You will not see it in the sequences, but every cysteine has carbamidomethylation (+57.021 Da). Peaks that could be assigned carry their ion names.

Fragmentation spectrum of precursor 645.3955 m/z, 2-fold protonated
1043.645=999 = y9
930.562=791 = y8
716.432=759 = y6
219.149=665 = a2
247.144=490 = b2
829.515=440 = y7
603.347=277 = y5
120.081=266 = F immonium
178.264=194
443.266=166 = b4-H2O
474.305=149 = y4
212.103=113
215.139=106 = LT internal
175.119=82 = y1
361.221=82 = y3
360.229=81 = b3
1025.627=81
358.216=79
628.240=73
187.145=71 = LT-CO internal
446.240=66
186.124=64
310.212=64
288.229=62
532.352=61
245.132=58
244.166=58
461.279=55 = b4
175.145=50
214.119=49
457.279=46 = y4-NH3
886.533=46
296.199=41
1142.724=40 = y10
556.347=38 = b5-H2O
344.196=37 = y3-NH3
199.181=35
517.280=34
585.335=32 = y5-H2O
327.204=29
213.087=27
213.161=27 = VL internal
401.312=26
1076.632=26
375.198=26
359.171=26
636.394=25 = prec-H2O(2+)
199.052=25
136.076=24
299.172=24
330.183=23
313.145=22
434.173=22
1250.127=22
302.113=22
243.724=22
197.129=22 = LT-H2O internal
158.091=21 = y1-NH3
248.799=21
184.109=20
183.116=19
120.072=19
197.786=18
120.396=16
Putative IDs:
1. FVLTILELSVR, probability 0.99
Molecular formula: C61H104N14O16
Precursor mass error: +0.8 ppm
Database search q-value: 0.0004
From protein: Protein RRP5 homolog (Pdcd11, Q6NS46)
Protein's organism: Mus musculus

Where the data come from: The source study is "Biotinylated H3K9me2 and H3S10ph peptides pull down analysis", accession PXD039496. The biological source of the sample is Mus musculus. Experimental condition: strain: EGFP-SSC cell line; material: spermatogonial stem cell lysate; treatment: H3S10ph peptide bait; time: 48 h differentiation co-culture; extract: biotin-streptavidin peptide pull-down, on-bead digest. Protease: trypsin. Instrument for these spectra: Orbitrap Fusion Lumos. Fragments with a clear isotope pattern were recalculated as singly charged ions.